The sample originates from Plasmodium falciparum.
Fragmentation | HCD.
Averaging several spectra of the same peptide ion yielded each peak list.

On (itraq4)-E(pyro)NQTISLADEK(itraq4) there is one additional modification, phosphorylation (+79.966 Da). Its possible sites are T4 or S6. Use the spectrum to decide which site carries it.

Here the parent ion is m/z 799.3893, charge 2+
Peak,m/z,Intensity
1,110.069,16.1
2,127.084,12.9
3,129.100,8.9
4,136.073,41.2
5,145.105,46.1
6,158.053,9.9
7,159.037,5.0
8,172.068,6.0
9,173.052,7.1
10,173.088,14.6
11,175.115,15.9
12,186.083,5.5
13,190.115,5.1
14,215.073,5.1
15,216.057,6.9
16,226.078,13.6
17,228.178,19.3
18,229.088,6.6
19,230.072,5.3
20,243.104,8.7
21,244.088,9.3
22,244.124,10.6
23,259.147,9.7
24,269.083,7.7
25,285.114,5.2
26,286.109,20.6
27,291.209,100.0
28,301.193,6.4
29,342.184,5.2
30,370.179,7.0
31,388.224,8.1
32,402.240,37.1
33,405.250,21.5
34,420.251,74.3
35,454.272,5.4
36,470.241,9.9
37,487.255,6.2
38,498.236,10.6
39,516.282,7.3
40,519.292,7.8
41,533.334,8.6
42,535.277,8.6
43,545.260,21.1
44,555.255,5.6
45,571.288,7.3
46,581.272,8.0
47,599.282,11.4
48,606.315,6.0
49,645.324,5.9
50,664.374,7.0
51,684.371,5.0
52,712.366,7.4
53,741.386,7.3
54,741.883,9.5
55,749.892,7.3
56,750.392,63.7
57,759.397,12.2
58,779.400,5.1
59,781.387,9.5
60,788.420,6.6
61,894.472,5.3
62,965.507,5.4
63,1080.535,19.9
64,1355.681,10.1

Looking at b4 at 599.282 and b5 at 712.366, the match is with S6, not with T4. Site assignment: S6 ((itraq4)-E(pyro)NQTIS(ph)LADEK(itraq4)).

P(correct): 99%
What each peak is:
| m/z | ion |
|---|---|
| 291.209 | y1 |
| 420.251 | y2 |
| 750.392 | prec-H3PO4^2+ |
| 145.105 | intact tag |
| 402.240 | y2-H2O |
| 1080.535 | b9-H3PO4 |
| 599.282 | b4 |
| 498.236 | b3 |
| 470.241 | a3 |
| 781.387 | b6-H3PO4 |
| 243.104 | int. NQ |
| 535.277 | y3 |
| 581.272 | b4-H2O |
| 712.366 | b5 |
| 571.288 | a4 |
| 370.179 | b2 |
| 788.420 | y6-H3PO4 |
| 606.315 | y4 |
| 965.507 | b8-H3PO4 |
| 894.472 | b7-H3PO4 |
| 342.184 | a2 |
| 684.371 | a5 |